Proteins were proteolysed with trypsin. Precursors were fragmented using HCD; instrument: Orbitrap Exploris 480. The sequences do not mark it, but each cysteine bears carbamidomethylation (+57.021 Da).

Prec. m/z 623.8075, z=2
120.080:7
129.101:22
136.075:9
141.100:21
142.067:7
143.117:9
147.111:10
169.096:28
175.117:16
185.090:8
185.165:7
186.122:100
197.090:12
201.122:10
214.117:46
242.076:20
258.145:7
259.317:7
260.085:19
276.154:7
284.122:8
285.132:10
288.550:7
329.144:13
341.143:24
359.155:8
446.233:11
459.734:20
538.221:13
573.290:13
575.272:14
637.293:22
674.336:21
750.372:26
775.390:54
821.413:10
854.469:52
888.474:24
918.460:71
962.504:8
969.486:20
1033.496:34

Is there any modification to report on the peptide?
Yes, report oxidation on M9.

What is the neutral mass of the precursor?
(m/z − 1.00728) × 2 = 1245.600 Da.

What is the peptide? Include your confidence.
NVDPALVEM[Oxidation]SR 0.99

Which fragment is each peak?
186.122 is a2 | 918.460 is y8 | 854.469 is y8-CH4SO | 214.117 is b2 | 1033.496 is y9 | 169.096 is internal PA | 750.372 is y6 | 637.293 is y5 | 141.100 is internal PA-CO | 459.734 is y8 2+ | 969.486 is y9-CH4SO | 175.117 is y1 | 573.290 is y5-CH4SO | 538.221 is y4 | 329.144 is b3 | 197.090 is b2-NH3 | 821.413 is y7 | 284.122 is internal DPA

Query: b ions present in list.
b2 and b3.

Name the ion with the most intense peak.
m/z 186.122 is labelled a2, which refers to the first 2 residues (NV), charge 1+, minus CO.